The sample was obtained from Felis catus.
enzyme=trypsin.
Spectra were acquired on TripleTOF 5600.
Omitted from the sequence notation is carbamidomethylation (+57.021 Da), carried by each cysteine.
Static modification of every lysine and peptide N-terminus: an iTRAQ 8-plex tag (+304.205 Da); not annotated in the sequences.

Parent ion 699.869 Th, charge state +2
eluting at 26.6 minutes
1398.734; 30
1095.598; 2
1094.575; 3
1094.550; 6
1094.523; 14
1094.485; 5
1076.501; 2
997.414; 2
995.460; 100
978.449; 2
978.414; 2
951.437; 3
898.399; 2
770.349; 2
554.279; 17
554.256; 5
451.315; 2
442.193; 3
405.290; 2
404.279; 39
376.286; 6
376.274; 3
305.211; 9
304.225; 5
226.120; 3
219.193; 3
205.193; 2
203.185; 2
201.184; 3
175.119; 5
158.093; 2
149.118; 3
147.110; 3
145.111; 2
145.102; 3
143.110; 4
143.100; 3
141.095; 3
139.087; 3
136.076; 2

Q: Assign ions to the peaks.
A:
m/z 175.119: y_1
m/z 554.279: y_4
m/z 770.349: y_6
m/z 898.399: y_7
m/z 995.460: y_8
m/z 404.279: b_1
m/z 158.093: y_1-NH3
m/z 978.449: y_8-NH3
m/z 376.286: a_1
m/z 1398.734: precursor
m/z 226.120: internal-PQ
m/z 442.193: internal-PQTD
m/z 305.211: tag ion

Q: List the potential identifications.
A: VPQTDMTFR (prob. 99%)

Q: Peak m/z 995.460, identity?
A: The ion at m/z 995.460 is y_8, corresponding to the last 8 residues (PQTDMTFR), charge 1+.

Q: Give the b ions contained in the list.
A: b1.

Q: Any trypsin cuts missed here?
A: There are none.

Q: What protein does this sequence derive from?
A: Vitellogenin domain-containing protein (APOB, A0ABI7X5H2), residues 1211 to 1219.